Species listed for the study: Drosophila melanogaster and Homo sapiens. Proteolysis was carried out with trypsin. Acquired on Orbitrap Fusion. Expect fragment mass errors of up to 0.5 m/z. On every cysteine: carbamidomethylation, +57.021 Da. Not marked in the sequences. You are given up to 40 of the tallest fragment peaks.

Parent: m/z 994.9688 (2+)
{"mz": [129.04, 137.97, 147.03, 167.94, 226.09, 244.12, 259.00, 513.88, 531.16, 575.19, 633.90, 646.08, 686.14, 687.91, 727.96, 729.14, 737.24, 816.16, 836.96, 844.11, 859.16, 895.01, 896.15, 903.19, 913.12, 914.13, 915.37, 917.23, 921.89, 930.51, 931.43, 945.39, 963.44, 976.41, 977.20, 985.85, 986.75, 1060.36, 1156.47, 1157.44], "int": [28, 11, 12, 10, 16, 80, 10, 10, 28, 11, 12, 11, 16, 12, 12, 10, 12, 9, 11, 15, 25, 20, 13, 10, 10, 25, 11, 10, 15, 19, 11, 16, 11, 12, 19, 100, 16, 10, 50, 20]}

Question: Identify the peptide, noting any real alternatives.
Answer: EAASSEEEPSKVVDSAEPK
Assignment confidence: secure

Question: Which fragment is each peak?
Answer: y(1)-18 (129.04) | y(1) (147.03) | y(2)-18 (226.09) | y(2) or a(3) (244.12) | y(5) (531.16) | b(6) (575.19) | y(6) (646.08) | b(7)-18 (686.14) | y(15)^2 or b(8)-17 (816.16) | y(8) (844.11) | y(17)^2 (895.01) | y(18)^2 or b(9) (930.51) | prec-18^2 (985.85) | y(11) (1156.47) | y(11) M+1 (1157.44)

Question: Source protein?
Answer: LD45254p (anon-WO0118547.398, Q9V9U3, Drosophila melanogaster), residues 388 to 406; number of other genes with the same peptide: 4.

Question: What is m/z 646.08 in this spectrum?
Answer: It is y(6) at m/z 646.08: the last 6 residues (DSAEPK), charge 1+.

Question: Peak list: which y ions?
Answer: y1, y5, y6, y8, y11 and y17.

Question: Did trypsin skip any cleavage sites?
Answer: Yes, 1: after K11.